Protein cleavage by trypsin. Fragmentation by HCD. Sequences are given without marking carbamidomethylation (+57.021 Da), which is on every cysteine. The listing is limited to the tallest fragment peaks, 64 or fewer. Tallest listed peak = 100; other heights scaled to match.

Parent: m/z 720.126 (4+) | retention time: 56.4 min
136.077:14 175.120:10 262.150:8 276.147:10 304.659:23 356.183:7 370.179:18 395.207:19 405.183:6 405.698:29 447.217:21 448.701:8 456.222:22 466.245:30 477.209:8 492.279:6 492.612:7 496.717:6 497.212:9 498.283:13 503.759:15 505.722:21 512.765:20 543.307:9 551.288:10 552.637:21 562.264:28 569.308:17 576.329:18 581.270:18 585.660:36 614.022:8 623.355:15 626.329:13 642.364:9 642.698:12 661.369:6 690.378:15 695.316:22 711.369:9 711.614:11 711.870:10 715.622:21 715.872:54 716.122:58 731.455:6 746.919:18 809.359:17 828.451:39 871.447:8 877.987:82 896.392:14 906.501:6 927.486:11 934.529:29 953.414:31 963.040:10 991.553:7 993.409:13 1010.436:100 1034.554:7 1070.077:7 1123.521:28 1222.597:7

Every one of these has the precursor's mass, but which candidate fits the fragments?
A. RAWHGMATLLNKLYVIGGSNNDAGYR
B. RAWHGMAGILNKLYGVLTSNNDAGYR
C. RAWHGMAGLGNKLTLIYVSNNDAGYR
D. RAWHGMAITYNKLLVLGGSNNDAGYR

A, which is RAWHGMATLLNKLYVIGGSNNDAGYR. Count the b and y ions that match: 41 for A, 19 for B, 19 for C and 36 for D.

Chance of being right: 0.99
Labelled peaks: 136.077 (imm Y), 175.120 (y1), 276.147 (b4++), 304.659 (b5++), 370.179 (b6++), 395.207 (y3), 405.183 (y7++), 405.698 (b7++), 447.217 (b8-H2O++), 448.701 (y8++), 456.222 (b8++), 466.245 (y4), 477.209 (y9++), 496.717 (y10-H2O++), 497.212 (y10-NH3++), 498.283 (b13+++), 503.759 (b9-H2O++), 505.722 (y10++), 512.765 (b9++), 551.288 (b4), 552.637 (b14+++), 562.264 (y11++), 569.308 (b10++), 581.270 (y5), 585.660 (b15+++), 623.355 (b16+++), 626.329 (b11++), 642.364 (b17+++), 642.698 (b17+++ isotope), 661.369 (b18+++), 690.378 (b12++), 695.316 (y6), 715.622 (parent-H2O++++), 715.872 (parent-NH3++++), 716.122 (parent-NH3++++ isotope), 746.919 (b13++), 809.359 (y7), 828.451 (b14++), 877.987 (b15++), 896.392 (y8), 927.486 (y17++), 934.529 (b16++), 953.414 (y9), 963.040 (b17++), 991.553 (b18++), 993.409 (y10-NH3), 1010.436 (y10), 1034.554 (y19++), 1070.077 (y20++), 1123.521 (y11), 1222.597 (y12)